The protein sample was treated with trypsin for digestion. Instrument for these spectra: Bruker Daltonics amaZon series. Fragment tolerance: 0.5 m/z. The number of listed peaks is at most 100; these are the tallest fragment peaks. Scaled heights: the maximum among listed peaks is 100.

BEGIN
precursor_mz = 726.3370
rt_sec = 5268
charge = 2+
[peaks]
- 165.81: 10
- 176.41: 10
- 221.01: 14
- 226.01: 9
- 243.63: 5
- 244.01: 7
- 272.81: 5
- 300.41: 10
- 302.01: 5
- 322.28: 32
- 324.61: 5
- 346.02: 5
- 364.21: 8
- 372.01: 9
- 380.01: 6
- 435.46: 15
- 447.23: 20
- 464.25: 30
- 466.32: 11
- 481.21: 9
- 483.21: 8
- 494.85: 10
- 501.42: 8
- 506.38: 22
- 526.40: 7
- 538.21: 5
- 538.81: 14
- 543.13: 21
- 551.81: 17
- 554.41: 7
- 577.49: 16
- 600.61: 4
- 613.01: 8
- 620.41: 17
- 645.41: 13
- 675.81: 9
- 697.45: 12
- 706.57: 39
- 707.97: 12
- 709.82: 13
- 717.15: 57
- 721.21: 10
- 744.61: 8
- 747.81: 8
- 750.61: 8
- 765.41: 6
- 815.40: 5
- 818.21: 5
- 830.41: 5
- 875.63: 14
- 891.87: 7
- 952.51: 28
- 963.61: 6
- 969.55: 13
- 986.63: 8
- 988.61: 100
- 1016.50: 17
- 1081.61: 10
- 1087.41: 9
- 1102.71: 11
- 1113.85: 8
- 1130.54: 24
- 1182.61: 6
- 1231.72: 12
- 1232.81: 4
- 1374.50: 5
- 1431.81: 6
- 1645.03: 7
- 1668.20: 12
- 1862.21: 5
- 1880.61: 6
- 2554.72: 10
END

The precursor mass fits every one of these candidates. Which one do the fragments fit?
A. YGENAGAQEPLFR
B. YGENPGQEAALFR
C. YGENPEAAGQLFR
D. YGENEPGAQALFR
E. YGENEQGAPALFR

Select B (YGENPGQEAALFR).

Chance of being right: 0.99
Annotation: y9 988.61, precursor-H2O(2+) 717.15, y6 706.57, y2 or a3 322.28, b4 464.25, b11 1130.54, y4 506.38, b5-H2O or y10-H2O(2+) 543.13, b4-NH3 447.23, y10(2+) 551.81, y5 577.49, y3 435.46, b2 221.01, b8 875.63, y11 1231.72, y10 1102.71, y9(2+) 494.85, y11 iso1 1232.81